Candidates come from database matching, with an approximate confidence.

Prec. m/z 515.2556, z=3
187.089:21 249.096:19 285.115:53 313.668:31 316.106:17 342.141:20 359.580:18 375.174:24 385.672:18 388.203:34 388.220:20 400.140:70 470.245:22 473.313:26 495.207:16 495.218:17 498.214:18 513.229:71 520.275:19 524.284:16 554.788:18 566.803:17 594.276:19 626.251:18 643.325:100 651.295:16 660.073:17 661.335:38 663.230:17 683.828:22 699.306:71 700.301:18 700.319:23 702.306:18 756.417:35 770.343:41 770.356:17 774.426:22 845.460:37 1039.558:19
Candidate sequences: {"LHHVSSLAWLDEH": "confident, 99%"}
Chemical formula: C70H102N20O20
Calculated monoisotopic mass: 1542.7579 Da
Cleavages seen: 7 of 12
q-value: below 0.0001
Protein: WD repeat-containing protein 1 (WDR1, O75083)
Position in protein: 576-588
Measured neutral mass: 1542.745 Da
Specificity: one end was not made by the enzyme
Residues the ladder does not order: L1-H3, V4-S6, E12-H13
Fragment matches:
187.089 21 n/a
249.096 19 n/a
285.115 53 y2
313.668 31 n/a
316.106 17 n/a
342.141 20 n/a
359.580 18 n/a
375.174 24 n/a
385.672 18 y6^2
388.203 34 b3
388.220 20 n/a
400.140 70 y3
470.245 22 n/a
473.313 26 n/a
495.207 16 n/a
495.218 17 y4-H2O
498.214 18 n/a
513.229 71 y4
520.275 19 n/a
524.284 16 n/a
554.788 18 n/a
566.803 17 n/a
594.276 19 n/a
626.251 18 n/a
643.325 100 b6-H2O
651.295 16 n/a
660.073 17 n/a
661.335 38 b6
663.230 17 n/a
683.828 22 n/a
699.306 71 y5
700.301 18 n/a
700.319 23 n/a
702.306 18 n/a
756.417 35 b7-H2O
770.343 41 y6
770.356 17 n/a
774.426 22 b7
845.460 37 b8
1039.558 19 n/a

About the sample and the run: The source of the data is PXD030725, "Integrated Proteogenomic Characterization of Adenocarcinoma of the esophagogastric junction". The sample was prepared from Homo sapiens. Proteolysis: trypsin. Instrument | autoflex.